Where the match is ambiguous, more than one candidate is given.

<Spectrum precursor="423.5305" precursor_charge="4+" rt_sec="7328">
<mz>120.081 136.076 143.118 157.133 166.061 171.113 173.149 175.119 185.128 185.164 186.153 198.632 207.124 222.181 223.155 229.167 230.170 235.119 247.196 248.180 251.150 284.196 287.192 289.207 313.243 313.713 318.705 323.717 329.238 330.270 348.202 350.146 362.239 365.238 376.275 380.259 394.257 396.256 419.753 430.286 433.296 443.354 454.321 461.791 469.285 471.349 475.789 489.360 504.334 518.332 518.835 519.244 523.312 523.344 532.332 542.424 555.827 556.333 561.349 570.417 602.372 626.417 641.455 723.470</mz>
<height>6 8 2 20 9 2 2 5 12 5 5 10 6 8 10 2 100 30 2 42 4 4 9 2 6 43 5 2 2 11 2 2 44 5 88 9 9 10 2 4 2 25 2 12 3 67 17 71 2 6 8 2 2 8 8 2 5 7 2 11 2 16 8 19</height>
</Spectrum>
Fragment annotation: 376.28 is y1 +K[TMT6plex]; 489.36 is y2 +I; 626.42 is y3 +H; 313.71 is y3(2+); 723.47 is y4 +P; 362.24 is y4(2+); 419.75 is y5(2+) +D; 469.29 is y6(2+) +V; 561.35 is y8(2+) +AI; 471.35 is b2 +K[TMT6plex]L; 570.42 is b3 +V; 641.46 is b4 +A; 602.37 is y9-NH3(2+); 454.32 is b2-NH3; 330.27 is a1; 443.35 is a2; 542.42 is a3; 143.12 is VA-CO internal; 157.13 is AI-CO internal; 171.11 is VA internal; 185.13 is AI internal; 207.12 is PH-CO internal; 223.16 is HI-CO internal; 235.12 is PH internal; 251.15 is HI internal; 284.20 is LVA internal; 348.20 is PHI internal; 350.15 is DPH internal; 230.17 is tag ion
Rank 1: K[TMT6plex]LVAIVDPHIK[TMT6plex]
Assignment confidence: very likely
Chemical formula: C74[13C]8H141N17[15N]2O18
Share of listed intensity explained: 71%
Backbone bonds with an ion: 9 of 10
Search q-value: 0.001
Protein: Neutral alpha-glucosidase AB (GANAB, Q14697)
Residues: 462-472
Taxon: Homo sapiens
Precursor neutral mass: 1690.093 Da

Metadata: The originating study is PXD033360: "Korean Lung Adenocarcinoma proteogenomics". Species: Homo sapiens. Conditions of this sample: material: lung tissue; clinical group: never-smoker lung adenocarcinoma without EGFR or ALK alteration; extract: tryptic peptides, high-pH reversed-phase fraction, global proteome; fraction: 13. Proteolysis: trypsin. Instrument and fragmentation method: Q Exactive, HCD.